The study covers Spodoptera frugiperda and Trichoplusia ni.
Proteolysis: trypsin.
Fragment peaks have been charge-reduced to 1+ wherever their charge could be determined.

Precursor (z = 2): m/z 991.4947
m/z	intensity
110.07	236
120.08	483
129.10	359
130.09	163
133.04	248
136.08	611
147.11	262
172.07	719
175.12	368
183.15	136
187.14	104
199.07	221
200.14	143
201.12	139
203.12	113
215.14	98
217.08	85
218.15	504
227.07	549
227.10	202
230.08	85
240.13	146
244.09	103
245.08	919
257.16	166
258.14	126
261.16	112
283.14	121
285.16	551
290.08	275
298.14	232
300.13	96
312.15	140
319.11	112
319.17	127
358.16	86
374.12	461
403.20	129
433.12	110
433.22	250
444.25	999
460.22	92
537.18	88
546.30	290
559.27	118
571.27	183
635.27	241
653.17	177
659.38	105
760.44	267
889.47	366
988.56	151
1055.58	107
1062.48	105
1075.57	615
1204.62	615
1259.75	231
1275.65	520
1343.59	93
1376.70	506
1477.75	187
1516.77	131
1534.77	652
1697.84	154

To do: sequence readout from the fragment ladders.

Precursor m/z 991.4947, charge 2+, neutral mass 1980.975 Da.

From the C-terminus, the y series, with water plus one proton (19.018) as its origin:
y1 175.12: +156.10 = R
y3 319.17: +144.05 = a mass that would fit G + S
y4 433.22: +114.05 = N
y5 546.30: +113.08 = L/I
y6 659.38: +113.08 = L/I
y7 760.44: +101.06 = T
y8 889.47: +129.03 = E
y10 1075.57: +186.10 = a mass that would fit S + V
y11 1204.62: +129.05 = E
y12 1275.65: +71.03 = A
y13 1376.70: +101.05 = T
y14 1477.75: +101.05 = T
y15 1534.77: +57.02 = G
y16 1697.84: +163.07 = Y
Remaining mass between the last y ion and MH+: 284.14 = a mass that would fit F + H, or Q + R

b series from the N-terminal end, starting value H+ (1.007):
b2 172.07: +171.06 = a mass that would fit G + N
b3 285.16: +113.09 = L/I

From these steps alone: [171.06]LYGTTAE[186.10]ETLLN[144.05]R. I and L are not distinguished.

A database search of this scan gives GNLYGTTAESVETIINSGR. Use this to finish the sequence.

171.06 = GN (calculated 171.064)
186.10 = SV (calculated 186.100)
144.05 = SG (calculated 144.053)
Peptide mass: 1980.975 Da (calculated).

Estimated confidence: 99%
What each peak is:
- 175.12: y1 +R
- 319.17: y3 +SG
- 433.22: y4 +N
- 546.30: y5 +I
- 659.38: y6 +I
- 760.44: y7 +T
- 889.47: y8 +E
- 1075.57: y10 +SV
- 1204.62: y11 +E
- 1275.65: y12 +A
- 1376.70: y13 +T
- 1477.75: y14 +T
- 1534.77: y15 +G
- 1697.84: y16 +Y
- 172.07: b2 +GN
- 285.16: b3 +L
- 1516.77: y15-18
- 257.16: a3
- 187.14: internal TI-28
- 199.07: internal ES-18
- 215.14: internal TI
- 217.08: internal ES
- 136.08: imm Y